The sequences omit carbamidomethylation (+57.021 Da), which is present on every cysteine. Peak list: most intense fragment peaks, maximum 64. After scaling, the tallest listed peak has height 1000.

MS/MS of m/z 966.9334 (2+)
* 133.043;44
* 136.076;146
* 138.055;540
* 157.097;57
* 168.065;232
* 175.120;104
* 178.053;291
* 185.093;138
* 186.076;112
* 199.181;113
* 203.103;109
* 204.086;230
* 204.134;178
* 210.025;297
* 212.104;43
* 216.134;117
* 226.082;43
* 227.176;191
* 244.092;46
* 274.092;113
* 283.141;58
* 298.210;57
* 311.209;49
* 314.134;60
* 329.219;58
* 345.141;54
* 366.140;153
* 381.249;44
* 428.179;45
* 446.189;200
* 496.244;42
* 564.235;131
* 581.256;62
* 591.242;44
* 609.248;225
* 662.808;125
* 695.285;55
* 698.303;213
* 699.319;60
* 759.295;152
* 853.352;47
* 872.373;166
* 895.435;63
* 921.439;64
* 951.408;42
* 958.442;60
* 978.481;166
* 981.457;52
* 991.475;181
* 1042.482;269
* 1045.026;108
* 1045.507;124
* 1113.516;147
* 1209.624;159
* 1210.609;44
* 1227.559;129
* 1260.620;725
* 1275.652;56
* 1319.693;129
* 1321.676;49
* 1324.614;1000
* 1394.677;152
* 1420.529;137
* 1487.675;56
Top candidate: TTENYPNAGLIM[Oxidation]NYCR (99%)
Molecular formula: C81H125N23O28S2; Calculated mass: 1931.8506 Da; Precursor error: +0.9 ppm; Matched intensity: 46%; Backbone bonds with an ion: 9 of 15; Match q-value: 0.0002; Source protein: Apolipoprotein(a) (LPA, P08519); Residues: 63-78; Protein's organism: Homo sapiens; Order taken from the database: E3-N4, G9-L10, M12-C15
Ion assignments: 1324.614: y11; 1260.620: y11-CH4SO; 1042.482: y8; 609.248: b5; 446.189: b4; 872.373: y6; 978.481: y8-CH4SO; 759.295: y5; 1113.516: y9; 136.076: imm Y; 185.093: b2-H2O; 1227.559: y10; 662.808: y11(2+); 203.103: b2; 175.120: y1; 581.256: a5; 314.134: b3-H2O; 283.141: int. PNA; 1487.675: y12; 345.141: int. TEN; 428.179: b4-H2O; 591.242: b5-H2O; 133.043: imm C(cam)

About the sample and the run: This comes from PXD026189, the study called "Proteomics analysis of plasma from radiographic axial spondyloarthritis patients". Source species: Homo sapiens. Sample conditions: material: depleted plasma; treatment: adalimumab; clinical group: axial spondyloarthritis, non-responder. Digestion: trypsin. What were the spectra measured on? Q Exactive HF.